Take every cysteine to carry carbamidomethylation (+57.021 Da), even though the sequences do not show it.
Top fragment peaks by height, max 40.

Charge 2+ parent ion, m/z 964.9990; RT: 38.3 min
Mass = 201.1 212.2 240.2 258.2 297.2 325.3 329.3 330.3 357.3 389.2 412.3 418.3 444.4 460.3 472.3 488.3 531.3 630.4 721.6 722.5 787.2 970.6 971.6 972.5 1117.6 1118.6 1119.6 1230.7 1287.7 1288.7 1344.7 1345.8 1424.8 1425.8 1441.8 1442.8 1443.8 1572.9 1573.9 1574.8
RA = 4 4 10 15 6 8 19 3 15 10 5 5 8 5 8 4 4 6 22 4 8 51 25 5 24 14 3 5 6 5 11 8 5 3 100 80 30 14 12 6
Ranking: {"VTGVMPGGLFPNEVINER": 0.99}
Formula: C85H137N23O26S | Theoretical neutral mass: 1927.9826 Da | Precursor mass error: +0.4 ppm | Share of listed intensity explained: 83% | Bond coverage: 12 of 17 | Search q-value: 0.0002 | Neutral mass: 1927.983 Da | Order not shown by the fragments: V1-T2, P11-E13, N16-R18
Explained peaks: [(201.1, "b(2)"), (240.2, "b(3)-H2O"), (258.2, "b(3)"), (329.3, "a(4)"), (357.3, "b(4)"), (418.3, "y(3)"), (460.3, "a(5)"), (488.3, "b(5)"), (531.3, "y(4)"), (630.4, "y(5)"), (721.6, "y(13)²⁺"), (787.2, "y(14)²⁺"), (970.6, "y(8)"), (971.6, "y(8) M+1"), (1117.6, "y(9)"), (1118.6, "y(9) M+1"), (1230.7, "y(10)"), (1287.7, "y(11)"), (1288.7, "y(11) M+1"), (1344.7, "y(12)"), (1345.8, "y(12) M+1"), (1424.8, "y(13)-NH3"), (1425.8, "y(13)-NH3 M+1"), (1441.8, "y(13)"), (1442.8, "y(13) M+1"), (1572.9, "y(14)"), (1573.9, "y(14) M+1")]

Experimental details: Peptides were generated by digestion with trypsin. Peptides were fragmented with HCD and the spectra were recorded on Orbitrap Fusion Lumos. MS2 resolution: low (0.5 m/z tolerance).